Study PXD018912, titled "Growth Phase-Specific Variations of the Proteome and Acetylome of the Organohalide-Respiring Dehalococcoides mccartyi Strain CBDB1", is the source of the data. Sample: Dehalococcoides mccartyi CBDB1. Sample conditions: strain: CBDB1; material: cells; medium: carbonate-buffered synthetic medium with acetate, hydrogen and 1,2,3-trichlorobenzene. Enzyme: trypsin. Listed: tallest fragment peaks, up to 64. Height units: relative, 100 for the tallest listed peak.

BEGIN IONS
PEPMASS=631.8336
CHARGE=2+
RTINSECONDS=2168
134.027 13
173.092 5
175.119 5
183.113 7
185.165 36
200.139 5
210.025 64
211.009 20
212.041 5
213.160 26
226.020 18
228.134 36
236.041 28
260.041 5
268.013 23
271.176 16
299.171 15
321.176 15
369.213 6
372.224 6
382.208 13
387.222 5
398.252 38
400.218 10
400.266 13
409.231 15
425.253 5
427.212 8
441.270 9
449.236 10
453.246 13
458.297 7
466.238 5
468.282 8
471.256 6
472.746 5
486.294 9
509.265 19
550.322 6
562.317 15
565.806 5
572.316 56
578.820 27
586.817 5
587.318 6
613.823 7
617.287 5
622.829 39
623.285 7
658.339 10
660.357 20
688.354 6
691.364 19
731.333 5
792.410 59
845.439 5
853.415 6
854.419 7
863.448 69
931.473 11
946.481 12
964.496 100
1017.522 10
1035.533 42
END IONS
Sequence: GGLATATELQSSK
Estimated confidence: firm
Other possibilities: none close
Modifications: none; Chemical formula: C52H91N15O21; Intensity explained: 49%; Bonds covered: 8 of 12; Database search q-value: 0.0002; Protein's organism: Dehalococcoides mccartyi
Assignments: int AT at 173.092, a3 at 200.139, b3 at 228.134, a4 at 271.176, b4 at 299.171, y3 at 321.176, a5 at 372.224, b5-H2O at 382.208, b5 at 400.218, y4 at 449.236, b6-H2O at 453.246, b6 at 471.256, y10-H2O++ at 509.265, y5 at 562.317, y11-H2O++ at 565.806, prec-H2O++ at 622.829, y6 at 691.364, y7 at 792.410, y8-H2O at 845.439, y8 at 863.448, y9-H2O at 946.481, y9 at 964.496, y10-H2O at 1017.522, y10 at 1035.533